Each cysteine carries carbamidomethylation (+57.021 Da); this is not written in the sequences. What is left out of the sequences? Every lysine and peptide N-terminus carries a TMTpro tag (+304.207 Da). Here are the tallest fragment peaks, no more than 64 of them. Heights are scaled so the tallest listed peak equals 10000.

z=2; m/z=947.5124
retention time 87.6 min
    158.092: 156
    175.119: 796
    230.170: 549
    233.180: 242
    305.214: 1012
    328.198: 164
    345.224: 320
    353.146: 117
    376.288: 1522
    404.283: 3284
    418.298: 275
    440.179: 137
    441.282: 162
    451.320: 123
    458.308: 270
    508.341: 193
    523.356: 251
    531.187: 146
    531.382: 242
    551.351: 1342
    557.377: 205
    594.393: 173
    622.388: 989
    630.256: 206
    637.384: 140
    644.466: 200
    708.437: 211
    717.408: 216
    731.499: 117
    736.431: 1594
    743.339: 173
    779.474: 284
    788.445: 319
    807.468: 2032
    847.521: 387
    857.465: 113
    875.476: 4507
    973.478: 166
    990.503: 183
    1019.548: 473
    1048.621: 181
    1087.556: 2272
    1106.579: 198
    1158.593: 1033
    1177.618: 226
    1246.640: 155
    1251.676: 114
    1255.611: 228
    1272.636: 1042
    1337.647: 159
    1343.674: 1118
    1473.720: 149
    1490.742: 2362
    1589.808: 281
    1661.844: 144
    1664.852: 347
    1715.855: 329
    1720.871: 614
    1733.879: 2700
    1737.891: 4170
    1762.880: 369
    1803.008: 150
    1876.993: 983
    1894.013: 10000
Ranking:
* VFANAPDSACVIGLR (prob. 0.99)
Mods: only the fixed ones | Elemental formula: C77[13C]7H137N21[15N]2O24S | Monoisotopic mass: 1893.0103 Da | Error: -0.0 ppm | Matched intensity: 75% | Protein match: ATP-dependent 6-phosphofructokinase, liver type (Pfkl, P30835) | Position in protein: 699-713 | Species: Rattus norvegicus | Residues the ladder does not order: G13-L14
Peaks accounted for: y(1)-NH3 = 158.092, y(1) = 175.119, tag ion = 305.214, y(3)-NH3 = 328.198, y(3) = 345.224, a(1) = 376.288, b(1) = 404.283, y(4)-NH3 = 441.282, y(4) = 458.308, a(2) = 523.356, PDSAC internal = 531.187, b(2) = 551.351, y(5) = 557.377, a(3) = 594.393, b(3) = 622.388, PDSACV internal = 630.256, a(4) = 708.437, y(6) = 717.408, b(4) = 736.431, a(5) = 779.474, y(7) = 788.445, b(5) = 807.468, y(8)-H2O = 857.465, y(8) = 875.476, y(9)-NH3 = 973.478, y(9) = 990.503, b(7) = 1019.548, y(10) = 1087.556, b(8) = 1106.579, y(11) = 1158.593, b(9) = 1177.618, y(12)-NH3 = 1255.611, y(12) = 1272.636, b(10) = 1337.647, y(13) = 1343.674, y(14)-NH3 = 1473.720, y(14) = 1490.742, b(13)-NH3 = 1589.808, precursor = 1894.013

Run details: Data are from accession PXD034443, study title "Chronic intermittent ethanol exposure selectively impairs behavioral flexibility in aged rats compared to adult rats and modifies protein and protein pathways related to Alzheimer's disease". Sampled organism(s): Rattus norvegicus. The sample: material: hippocampus; time: young adult (8 weeks old at start); tmt mix: ethanol gavage and water gavage rats; fraction: 9. The enzyme used for digestion was trypsin. The measurements were made on Q Exactive HF.